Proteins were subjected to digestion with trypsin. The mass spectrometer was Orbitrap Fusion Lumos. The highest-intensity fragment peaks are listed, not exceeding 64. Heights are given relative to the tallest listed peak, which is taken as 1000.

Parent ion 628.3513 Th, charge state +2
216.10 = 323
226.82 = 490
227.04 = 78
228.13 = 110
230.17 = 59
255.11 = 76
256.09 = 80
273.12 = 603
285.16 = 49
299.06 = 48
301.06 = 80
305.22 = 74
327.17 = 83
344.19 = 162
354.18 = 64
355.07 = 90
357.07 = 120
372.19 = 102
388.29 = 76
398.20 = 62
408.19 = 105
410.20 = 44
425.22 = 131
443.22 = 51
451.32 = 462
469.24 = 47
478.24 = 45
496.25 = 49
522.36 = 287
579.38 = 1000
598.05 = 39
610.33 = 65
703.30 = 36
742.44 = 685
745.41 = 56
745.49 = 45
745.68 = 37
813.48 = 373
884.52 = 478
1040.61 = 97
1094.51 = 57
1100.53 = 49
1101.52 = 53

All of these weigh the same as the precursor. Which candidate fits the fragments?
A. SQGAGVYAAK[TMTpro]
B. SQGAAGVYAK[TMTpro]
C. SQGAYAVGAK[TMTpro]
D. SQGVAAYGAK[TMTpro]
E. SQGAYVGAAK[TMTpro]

D, namely SQGVAAYGAK[TMTpro].

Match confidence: 0.99
Ion assignments: b2+ 216.10 | GVA internal 228.13 | b3-H2O+ 255.11 | b3-NH3+ 256.09 | b3+ 273.12 | QGV internal 285.16 | tag ion 305.22 | a4+ 344.19 | b4-H2O+ 354.18 | b4+ 372.19 | b5-H2O+ 425.22 | b5+ 443.22 | y1+ 451.32 | b6-H2O+ 496.25 | y2+ 522.36 | y3+ 579.38 | y4+ 742.44 | y5+ 813.48 | y6+ 884.52 | y8+ 1040.61